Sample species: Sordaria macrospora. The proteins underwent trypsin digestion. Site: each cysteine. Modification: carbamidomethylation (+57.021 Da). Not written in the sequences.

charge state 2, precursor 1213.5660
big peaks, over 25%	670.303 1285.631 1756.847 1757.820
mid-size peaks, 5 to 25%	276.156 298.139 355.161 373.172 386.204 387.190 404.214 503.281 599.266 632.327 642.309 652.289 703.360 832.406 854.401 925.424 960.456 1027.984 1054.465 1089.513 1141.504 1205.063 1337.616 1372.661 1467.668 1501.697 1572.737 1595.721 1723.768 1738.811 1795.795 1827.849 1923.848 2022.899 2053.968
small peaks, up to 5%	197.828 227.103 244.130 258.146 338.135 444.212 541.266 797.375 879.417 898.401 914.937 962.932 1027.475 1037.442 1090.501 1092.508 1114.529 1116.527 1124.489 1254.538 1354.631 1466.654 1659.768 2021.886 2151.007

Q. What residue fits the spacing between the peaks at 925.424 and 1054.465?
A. The spacing comes out at 129.041. That corresponds to glutamate (E), residue mass 129.043.

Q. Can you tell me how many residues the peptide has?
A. Its length is 22 residues.

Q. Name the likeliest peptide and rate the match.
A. KDEPEAPSAESPVEQEAEVQEK
Estimated probability: 99%

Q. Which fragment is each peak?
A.
276.16	y2+ +EK
404.21	y3+ +Q
503.28	y4+ +V
632.33	y5+ +E
703.36	y6+ +A
832.41	y7+ +E
960.46	y8+ +Q
1089.51	y9+ +E
1285.63	y11+ +PV
1372.66	y12+ +S
1501.70	y13+ +E
1572.74	y14+ +A
1659.77	y15+ +S
1756.85	y16+ +P
1827.85	y17+ +A
2053.97	y19+ +PE
1027.48	y19++
244.13	b2+ +KD
373.17	b3+ +E
599.27	b5+ +PE
670.30	b6+ +A
854.40	b8+ +PS
925.42	b9+ +A
1054.47	b10+ +E
1141.50	b11+ +S
1337.62	b13+ +PV
1466.65	b14+ +E
1723.77	b16+ +QE
1923.85	b18+ +AE
2022.90	b19+ +V
2151.01	b20+ +Q
258.15	y2-H2O+
386.20	y3-H2O+
387.19	y3-NH3+
1354.63	y12-H2O+
1738.81	y16-H2O+
227.10	b2-NH3+
355.16	b3-H2O+
652.29	b6-H2O+
1037.44	b10-NH3+
1124.49	b11-NH3+
642.31	a6+
1205.06	parent-NH3++
298.14	int PEA
1467.67	b14+ M+1